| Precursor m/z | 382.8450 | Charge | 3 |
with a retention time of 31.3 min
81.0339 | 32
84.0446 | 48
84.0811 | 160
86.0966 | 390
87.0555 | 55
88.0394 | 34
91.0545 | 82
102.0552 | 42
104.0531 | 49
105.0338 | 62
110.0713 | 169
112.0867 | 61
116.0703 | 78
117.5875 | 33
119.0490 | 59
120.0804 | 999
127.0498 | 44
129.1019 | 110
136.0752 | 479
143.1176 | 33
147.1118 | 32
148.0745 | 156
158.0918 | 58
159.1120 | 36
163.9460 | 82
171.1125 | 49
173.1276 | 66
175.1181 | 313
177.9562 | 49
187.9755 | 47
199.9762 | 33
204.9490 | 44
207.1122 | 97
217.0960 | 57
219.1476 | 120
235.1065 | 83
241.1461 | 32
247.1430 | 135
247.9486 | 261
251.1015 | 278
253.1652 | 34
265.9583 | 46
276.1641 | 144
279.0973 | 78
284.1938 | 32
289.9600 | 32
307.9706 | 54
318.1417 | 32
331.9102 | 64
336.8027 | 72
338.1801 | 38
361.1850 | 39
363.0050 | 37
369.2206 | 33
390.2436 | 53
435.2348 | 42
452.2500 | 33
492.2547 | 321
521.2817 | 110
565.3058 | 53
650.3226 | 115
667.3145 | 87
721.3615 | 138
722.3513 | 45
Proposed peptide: FDYAEMSKR - 99%
Mods: none; Calculated mass: 1145.5175 Da; Precursor mass error: -3.8 ppm; Intensity explained: 41%; Bond coverage: 5 of 8; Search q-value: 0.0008; Protein: Putative Toluene tolerance-type auxiliary component of ABC-type transport system (NITMOv2_3929, A0A0K2GHH4); Protein's organism: Nitrospira moscoviensis; Observed mass: 1145.513 Da
Assignments: 84.04 immonium E-H2O; 84.08 immonium K-NH3; 88.04 immonium D; 102.06 immonium E; 104.05 immonium M; 112.09 immonium R-NH3; 120.08 immonium F; 136.08 immonium Y; 158.09 y1-NH3; 175.12 y1; 235.11 a2; 361.19 y6^2; 390.24 y3; 521.28 y4; 650.32 y5; 721.36 y6

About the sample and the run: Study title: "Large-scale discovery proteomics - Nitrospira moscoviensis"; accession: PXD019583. Origin (species): Nitrospira moscoviensis. Sample conditions: run type: fraction series; strain: M-1; genome: NZ_CP011801.1; material: cells; medium: NOB mineral salts medium with nitrite; setting: membrane bioreactor, steady state; extract: soluble protein fraction, high pH reversed-phase fractionated; fraction: high pH fraction 3. Protein digestion was performed with trypsin. Instrument = Q Exactive.